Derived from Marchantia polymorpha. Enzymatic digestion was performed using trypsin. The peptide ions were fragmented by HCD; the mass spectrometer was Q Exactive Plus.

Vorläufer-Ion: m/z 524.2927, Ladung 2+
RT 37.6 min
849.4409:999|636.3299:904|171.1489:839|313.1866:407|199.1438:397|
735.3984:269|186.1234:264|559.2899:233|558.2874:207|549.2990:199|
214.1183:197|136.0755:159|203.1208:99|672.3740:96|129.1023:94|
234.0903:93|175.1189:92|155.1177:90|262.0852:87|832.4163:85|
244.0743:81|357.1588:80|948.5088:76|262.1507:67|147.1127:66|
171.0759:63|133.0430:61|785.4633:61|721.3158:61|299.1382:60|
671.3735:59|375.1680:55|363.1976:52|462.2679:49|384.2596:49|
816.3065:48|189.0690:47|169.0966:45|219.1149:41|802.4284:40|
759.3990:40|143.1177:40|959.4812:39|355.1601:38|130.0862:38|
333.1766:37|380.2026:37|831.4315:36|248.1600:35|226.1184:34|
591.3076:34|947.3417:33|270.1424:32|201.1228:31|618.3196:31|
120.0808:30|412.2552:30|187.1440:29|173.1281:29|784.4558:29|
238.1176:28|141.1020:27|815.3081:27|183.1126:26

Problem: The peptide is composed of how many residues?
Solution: A total of 10 residues.

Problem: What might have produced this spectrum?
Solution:
1) VVNVSSVTSR - 0.99

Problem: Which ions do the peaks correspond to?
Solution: 175.1189 is y1; 262.1507 is y2; 363.1976 is y3; 462.2679 is y4; 549.2990 is y5; 636.3299 is y6; 735.3984 is y7; 849.4409 is y8; 948.5088 is y9; 199.1438 is b2; 313.1866 is b3; 412.2552 is b4; 618.3196 is y6-H2O; 831.4315 is y8-H2O; 832.4163 is y8-NH3; 171.1489 is a2; 384.2596 is a4; 173.1281 is int(VT-CO); 183.1126 is int(VT-H2O); 186.1234 is int(VN-CO); 201.1228 is int(VT); 214.1183 is int(VN)
Probably mixed in: C(+57.02)TILPQEGK, charge 2, m/z 523.27; its peaks: 147.1127 is y1; 262.0852 is b2; 333.1766 is y3; 375.1680 is b3; 558.2874 is y5; 671.3735 is y6; 784.4558 is y7